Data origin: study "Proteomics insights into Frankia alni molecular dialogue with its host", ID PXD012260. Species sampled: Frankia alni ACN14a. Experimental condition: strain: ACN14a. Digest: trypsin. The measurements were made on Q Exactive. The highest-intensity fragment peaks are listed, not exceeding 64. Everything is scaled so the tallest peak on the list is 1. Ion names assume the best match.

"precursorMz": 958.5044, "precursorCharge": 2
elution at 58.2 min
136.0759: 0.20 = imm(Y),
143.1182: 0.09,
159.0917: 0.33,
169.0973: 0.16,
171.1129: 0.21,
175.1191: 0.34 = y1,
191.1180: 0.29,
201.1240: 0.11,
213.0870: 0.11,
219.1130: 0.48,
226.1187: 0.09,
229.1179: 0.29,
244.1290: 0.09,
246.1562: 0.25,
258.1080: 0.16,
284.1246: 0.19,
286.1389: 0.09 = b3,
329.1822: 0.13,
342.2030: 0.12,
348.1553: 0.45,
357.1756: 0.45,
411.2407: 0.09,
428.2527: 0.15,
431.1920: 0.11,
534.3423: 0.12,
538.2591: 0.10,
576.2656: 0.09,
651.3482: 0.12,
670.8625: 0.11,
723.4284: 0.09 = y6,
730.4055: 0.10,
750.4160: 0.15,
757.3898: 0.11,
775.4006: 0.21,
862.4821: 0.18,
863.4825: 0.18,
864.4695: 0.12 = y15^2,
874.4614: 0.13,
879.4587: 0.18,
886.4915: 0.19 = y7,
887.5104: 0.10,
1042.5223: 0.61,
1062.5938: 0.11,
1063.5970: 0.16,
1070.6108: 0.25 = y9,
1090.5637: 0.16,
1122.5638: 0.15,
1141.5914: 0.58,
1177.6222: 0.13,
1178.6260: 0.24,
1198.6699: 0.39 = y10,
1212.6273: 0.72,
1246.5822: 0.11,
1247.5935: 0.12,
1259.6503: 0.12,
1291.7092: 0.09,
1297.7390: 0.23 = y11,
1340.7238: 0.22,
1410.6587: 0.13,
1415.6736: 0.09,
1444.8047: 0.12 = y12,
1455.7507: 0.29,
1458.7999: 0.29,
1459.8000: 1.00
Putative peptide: TSPDAFVQLAYQLAHVR, probability 99%
PTMs: none
Chemical formula: C87H134N24O25
Calculated monoisotopic mass: 1914.9952 Da
Share of listed intensity explained: 15%
Taxon: Frankia alni
Residues the ladder does not order: T1-S2, D4-A5, L9-A10, Q12-V16